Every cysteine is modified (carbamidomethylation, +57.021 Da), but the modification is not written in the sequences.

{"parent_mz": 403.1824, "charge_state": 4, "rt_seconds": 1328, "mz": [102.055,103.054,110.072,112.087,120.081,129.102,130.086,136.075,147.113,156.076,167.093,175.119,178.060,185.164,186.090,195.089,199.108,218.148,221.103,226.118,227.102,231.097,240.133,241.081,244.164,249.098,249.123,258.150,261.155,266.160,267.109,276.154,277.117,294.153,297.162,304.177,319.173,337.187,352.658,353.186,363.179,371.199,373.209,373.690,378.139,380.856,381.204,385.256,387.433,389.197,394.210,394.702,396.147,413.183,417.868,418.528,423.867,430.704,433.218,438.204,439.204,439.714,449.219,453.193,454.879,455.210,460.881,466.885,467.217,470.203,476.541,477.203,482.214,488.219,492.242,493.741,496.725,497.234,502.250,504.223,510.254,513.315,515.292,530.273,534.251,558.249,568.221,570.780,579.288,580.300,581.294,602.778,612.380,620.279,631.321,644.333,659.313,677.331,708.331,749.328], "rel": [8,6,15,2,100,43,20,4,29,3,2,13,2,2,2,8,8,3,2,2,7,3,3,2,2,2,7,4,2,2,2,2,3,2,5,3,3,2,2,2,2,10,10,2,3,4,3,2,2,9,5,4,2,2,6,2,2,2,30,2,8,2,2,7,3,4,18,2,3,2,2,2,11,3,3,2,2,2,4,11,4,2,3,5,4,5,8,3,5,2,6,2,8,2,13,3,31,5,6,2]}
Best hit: FEEHKNEKDM[Oxidation]MR
Estimated confidence: uncertain
Also possible: FEEHKNEKDMM[Oxidation]R (uncertain)
From protein: NADH dehydrogenase [ubiquinone] 1 beta subcomplex subunit 9 (Ndufb9, Q9CQJ8)
Protein positions: 48-59
Taxon: Mus musculus
Observed mass: 1608.700 Da
Fragment ions, assuming the first:
ion	m/z
imm. F	120.081
imm. H	110.072
y1	175.119
y4-CH4SO	504.223
y3-CH4SO	389.197
y4	568.221
imm. E	102.055
y3 2+	227.102
a2	249.123
y3	453.193
y8-CH4SO 2+	502.250
y8 2+	534.251
EEH-H2O internal	378.139
y11 3+	488.219
b2	277.117
y9-CH4SO 2+	570.780
y7 2+	470.203
imm. R-NH3	112.087
EEH internal	396.147
y7-CH4SO 2+	438.204
y9 2+	602.778
y6 2+	413.183

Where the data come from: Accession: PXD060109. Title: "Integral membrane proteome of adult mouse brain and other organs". Species sampled: Mus musculus. Peptides were generated by digestion with trypsin.